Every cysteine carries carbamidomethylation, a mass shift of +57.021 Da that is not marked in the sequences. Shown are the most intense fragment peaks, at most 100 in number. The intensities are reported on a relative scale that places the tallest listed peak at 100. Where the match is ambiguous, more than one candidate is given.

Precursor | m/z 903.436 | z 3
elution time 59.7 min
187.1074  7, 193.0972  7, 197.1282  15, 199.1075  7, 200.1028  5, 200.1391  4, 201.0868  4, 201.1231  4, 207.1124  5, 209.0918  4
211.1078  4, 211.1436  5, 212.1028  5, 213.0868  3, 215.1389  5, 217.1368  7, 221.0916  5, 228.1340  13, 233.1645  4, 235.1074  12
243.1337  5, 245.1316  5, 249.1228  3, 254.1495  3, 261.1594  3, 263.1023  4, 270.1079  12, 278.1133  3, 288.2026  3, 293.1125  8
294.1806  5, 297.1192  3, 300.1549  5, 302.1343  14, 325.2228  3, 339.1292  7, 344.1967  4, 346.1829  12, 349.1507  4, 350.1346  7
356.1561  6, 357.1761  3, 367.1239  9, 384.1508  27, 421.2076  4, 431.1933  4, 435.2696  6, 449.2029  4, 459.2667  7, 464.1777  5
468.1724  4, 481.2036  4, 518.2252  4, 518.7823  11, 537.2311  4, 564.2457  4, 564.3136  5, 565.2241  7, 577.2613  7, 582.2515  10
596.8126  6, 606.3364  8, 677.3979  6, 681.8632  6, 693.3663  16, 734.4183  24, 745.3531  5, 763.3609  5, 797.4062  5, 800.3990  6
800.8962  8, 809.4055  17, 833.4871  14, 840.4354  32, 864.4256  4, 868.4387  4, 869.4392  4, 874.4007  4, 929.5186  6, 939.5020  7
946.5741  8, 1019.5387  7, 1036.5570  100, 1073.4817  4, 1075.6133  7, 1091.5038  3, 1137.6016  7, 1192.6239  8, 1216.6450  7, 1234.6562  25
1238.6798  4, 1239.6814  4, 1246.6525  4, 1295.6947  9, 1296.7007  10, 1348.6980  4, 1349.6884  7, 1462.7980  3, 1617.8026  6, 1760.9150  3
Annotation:
346.1829 y3 +GNR
459.2667 y4 +L
606.3364 y5 +F
693.3663 y6 +S
840.4354 y7 +F
939.5020 y8 +V
1036.5570 y9 +P
518.7823 y9^2
1137.6016 y10 +T
1234.6562 y11 +P
1348.6980 y12 +N
1617.8026 y15 +PGD
809.4055 y15^2
187.1074 b2 +SV
302.1343 b3 +D
449.2029 b4 +F
763.3609 b7 +SNL
1091.5038 b10 +EAQ
1019.5387 y9-17
1216.6450 y11-18
800.3990 y15-18^2
800.8962 y15-17^2
864.4256 y16-18^2
431.1933 b4-18
518.2252 b5-18
745.3531 b7-18
874.4007 b8-18
1073.4817 b10-18
421.2076 a4
197.1282 int(PV)
199.1075 int(PT)
200.1028 int(AQ)
200.1391 int(NL-28)
201.0868 int(EA)
207.1124 int(FS-28)
212.1028 int(NP)
215.1389 int(LE-28)
228.1340 int(NL)
233.1645 int(FL-28)
235.1074 int(FS)
243.1337 int(LE)
261.1594 int(FL)
263.1023 int(DF)
270.1079 int(PGD)
344.1967 int(PVF)
349.1507 int(FSN)
350.1346 int(DFS)
357.1761 int(NLE)
384.1508 int(PGDN)
464.1777 int(DFSN)
481.2036 int(PGDNP)
582.2515 int(PGDNPT)
Hits: {"SVDFSNLEAQPGDNPTPVFSFLGNR": 0.99}
Modifications: none | Molecular formula: C120H178N32O40 | Theoretical neutral mass: 2707.2878 Da | Cleavages seen: 15 of 24 | Protein match: tRNA uridine 5-carboxymethylaminomethyl modification enzyme MnmG (mnmG, B6EHU8)

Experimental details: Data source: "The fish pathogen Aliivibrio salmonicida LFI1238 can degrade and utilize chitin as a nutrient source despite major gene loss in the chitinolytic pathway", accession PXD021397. The sample was sourced from Aliivibrio salmonicida LFI1238. Recorded for this sample: strain: LFI1238; medium: minimal medium with 1% beta-chitin as sole carbon source; time: mid-exponential phase. The proteins underwent trypsin digestion. The peptide ions were fragmented by HCD; the mass spectrometer was Q Exactive.